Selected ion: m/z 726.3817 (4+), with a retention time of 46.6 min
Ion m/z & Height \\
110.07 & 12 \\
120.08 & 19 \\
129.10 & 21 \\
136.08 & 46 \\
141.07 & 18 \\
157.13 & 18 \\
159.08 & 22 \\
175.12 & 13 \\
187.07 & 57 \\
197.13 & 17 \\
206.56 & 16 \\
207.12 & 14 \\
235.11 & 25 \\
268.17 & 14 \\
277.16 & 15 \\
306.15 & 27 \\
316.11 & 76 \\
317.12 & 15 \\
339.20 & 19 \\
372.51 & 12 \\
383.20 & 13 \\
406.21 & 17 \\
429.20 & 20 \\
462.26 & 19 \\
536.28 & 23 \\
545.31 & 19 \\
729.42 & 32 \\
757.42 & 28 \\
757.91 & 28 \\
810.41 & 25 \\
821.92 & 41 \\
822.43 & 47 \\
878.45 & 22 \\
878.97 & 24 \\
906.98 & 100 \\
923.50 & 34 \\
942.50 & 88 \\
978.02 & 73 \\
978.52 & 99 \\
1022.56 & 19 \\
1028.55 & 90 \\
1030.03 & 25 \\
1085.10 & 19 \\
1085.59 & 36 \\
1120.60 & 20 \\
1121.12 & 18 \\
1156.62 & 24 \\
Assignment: ADEIYAALTAAGIETLLDDRDERPGVK 99%
Theoretical neutral mass: 2901.4720 Da
Bond coverage: 13 of 26
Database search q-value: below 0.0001
Source protein: Proline--tRNA ligase (proS, A0A4P6HQB2)
Order not shown by the fragments: A1-D2, Y5-A6, T15-D18, D19-K27
Fragment ions:
906.98	y16++
978.52	y18++ isotope
1028.55	y19++
942.50	y17++
316.11	b3
978.02	y18++
187.07	b2
822.43	y14++ isotope
136.08	imm(Y)
821.92	y14++
1085.59	y20++ isotope
757.42	y13++
306.15	int. YAA
536.28	y9++
159.08	a2
878.45	y15++
129.10	y1-H2O
1120.60	y21++
429.20	b4
1085.10	y20++
277.16	int. IY
383.20	int. ERP

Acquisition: Cleavage enzyme: trypsin. Acquired on Orbitrap Exploris 480 with HCD.